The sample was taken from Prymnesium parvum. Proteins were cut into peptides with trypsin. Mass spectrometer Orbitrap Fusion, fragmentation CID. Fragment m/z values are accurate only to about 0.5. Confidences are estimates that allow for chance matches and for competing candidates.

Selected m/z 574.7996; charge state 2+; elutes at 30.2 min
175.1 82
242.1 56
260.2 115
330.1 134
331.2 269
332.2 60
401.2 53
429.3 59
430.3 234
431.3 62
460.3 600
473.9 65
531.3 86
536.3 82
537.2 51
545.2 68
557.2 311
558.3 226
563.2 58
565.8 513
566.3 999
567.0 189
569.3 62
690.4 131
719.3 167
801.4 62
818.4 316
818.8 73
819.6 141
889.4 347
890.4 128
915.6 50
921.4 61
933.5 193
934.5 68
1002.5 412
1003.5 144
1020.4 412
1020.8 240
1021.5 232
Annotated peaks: 260.2 [y_2 +IK] | 430.3 [y_4 +VA] | 690.4 [y_6 +ME] | 818.4 [y_7 +Q] | 933.5 [y_8 +D] | 1020.4 [y_9 +S] | 719.3 [b_6] | 889.4 [b_8 +VA] | 1002.5 [b_9 +I] | 242.1 [y_2-H2O] | 331.2 [b_3 or y_3] | 565.8 [p-H2O++] | 890.4 [b_8 iso1] | 934.5 [y_8 iso1] | 1003.5 [b_9 iso1]
Suggested sequence: KSDQMEVAIK (very strong, 99%)
Precursor mass error: -5.3 ppm
Matched intensity: 46%
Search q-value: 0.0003
Protein's organism: Prymnesium parvum
Measured neutral mass: 1147.585 Da